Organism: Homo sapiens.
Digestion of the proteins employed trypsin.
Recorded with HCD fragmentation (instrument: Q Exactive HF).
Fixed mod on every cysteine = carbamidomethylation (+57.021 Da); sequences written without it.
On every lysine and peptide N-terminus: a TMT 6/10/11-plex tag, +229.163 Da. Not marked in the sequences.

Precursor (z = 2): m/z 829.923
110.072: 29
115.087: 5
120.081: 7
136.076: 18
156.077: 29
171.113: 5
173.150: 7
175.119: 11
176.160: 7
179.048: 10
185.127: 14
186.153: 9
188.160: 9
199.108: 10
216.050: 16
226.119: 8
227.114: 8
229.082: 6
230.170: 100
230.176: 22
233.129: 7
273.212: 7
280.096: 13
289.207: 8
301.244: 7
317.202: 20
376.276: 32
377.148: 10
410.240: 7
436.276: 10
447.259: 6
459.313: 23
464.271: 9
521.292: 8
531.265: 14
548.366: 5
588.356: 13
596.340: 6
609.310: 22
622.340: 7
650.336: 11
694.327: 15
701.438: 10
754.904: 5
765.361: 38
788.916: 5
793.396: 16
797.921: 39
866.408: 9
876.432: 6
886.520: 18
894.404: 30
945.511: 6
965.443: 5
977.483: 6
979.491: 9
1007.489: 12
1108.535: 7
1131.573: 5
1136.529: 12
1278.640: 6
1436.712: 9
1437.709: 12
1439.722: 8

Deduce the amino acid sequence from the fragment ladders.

A neutral mass of 1657.831 Da follows from the precursor at m/z 829.923 with charge 2+.

b series read N-terminus first; origin at a proton (1.007):
b1 317.202: +316.195 = S with the terminal +229.16
b2 464.271: +147.069 = F
b3 521.292: +57.021 = G
b4 650.336: +129.044 = E
b5 765.361: +115.025 = D
b6 894.404: +129.043 = E
b7 1007.489: +113.085 = L/I
b8 1136.529: +129.040 = E
How far from the last b ion to MH+ minus water? 504.30 = tentatively K(+229.16) + M(+15.99), order unknown

Putting the steps together: SFGEDELE[504.30]. This is not a full sequence. L stands for leucine or isoleucine, which have the same mass.

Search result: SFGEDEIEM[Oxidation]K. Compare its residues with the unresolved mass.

- M[Oxidation]K[TMT6plex]: calculated 504.293, observed 504.30
The peptide's calculated mass is 1657.827 Da.

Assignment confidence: almost certain, 99%
Interpreted peaks: [(120.08, "imm. F"), (230.17, "tag ion"), (289.21, "a1"), (317.20, "b1"), (376.28, "y1"), (436.28, "a2"), (459.31, "y2-CH4SO"), (464.27, "b2"), (521.29, "b3"), (588.36, "y3-CH4SO"), (622.34, "a4"), (650.34, "b4"), (701.44, "y4-CH4SO"), (765.36, "b5"), (797.92, "precursor-CH4SO^2"), (866.41, "a6"), (894.40, "b6"), (945.51, "y6-CH4SO"), (979.49, "a7"), (1007.49, "b7"), (1108.54, "a8"), (1131.57, "y8-CH4SO"), (1136.53, "b8"), (1278.64, "y9-CH4SO")]